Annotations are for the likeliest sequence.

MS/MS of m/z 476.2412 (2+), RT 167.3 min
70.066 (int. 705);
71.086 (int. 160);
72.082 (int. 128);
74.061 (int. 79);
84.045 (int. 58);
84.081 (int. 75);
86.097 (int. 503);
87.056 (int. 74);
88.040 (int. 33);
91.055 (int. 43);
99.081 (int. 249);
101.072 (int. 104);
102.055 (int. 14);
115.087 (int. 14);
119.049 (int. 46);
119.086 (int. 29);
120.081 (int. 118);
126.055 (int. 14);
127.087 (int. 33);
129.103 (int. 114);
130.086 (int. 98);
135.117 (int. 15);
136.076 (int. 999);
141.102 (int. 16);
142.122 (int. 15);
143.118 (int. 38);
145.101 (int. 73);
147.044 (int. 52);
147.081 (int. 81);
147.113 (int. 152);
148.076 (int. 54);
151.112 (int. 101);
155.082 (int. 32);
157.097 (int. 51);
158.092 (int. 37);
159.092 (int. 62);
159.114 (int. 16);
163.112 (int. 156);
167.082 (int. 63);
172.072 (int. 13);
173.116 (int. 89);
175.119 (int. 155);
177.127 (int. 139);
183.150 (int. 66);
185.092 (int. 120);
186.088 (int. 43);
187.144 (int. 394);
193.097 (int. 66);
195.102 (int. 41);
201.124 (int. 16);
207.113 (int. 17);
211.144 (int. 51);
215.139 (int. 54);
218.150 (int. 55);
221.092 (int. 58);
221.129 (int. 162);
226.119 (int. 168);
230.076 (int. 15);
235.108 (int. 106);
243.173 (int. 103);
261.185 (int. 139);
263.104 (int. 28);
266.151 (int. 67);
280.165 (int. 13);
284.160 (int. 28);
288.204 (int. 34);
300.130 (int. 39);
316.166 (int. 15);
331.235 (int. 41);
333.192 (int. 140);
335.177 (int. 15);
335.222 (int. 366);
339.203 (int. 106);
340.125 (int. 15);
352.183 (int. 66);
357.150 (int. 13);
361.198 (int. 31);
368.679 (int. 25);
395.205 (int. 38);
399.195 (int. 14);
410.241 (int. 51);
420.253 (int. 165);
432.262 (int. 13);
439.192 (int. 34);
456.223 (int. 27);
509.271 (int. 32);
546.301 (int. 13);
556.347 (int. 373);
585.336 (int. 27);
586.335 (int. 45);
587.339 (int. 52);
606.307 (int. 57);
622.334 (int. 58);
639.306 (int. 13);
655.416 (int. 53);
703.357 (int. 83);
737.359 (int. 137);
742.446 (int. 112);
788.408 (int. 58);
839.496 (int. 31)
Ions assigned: 147.113 is y1 +K | 333.192 is y2 +W | 432.262 is y3 +V | 546.301 is y4 +N | 788.408 is y7 +GNA | 221.092 is b2 +YG | 129.103 is y1-H2O | 130.086 is y1-NH3 | 316.166 is y2-NH3 | 193.097 is a2 | 72.082 is Imm-V | 84.081 is Imm-K-NH3 | 87.056 is Imm-N | 136.076 is Imm-Y | 159.092 is Imm-W
Sequences that fit:
1) YGNANVWK: 0.99
Modifications: none; Matched intensity: 22%; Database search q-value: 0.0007; Measured neutral mass: 950.468 Da; Order not shown by the fragments: N3-A4
Looks chimeric with: LPSVPQIAK [z=2] - 211.144 is b2 | 218.150 is y2 | 331.235 is y3 | 556.347 is y5 | 655.416 is y6 | 742.446 is y7 | 839.496 is y8

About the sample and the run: The sample was sourced from Felis catus. Sample details: material: brain tissue; health: healthy. Digestion enzyme: trypsin. MS/MS on Q Exactive HF, fragmentation by HCD.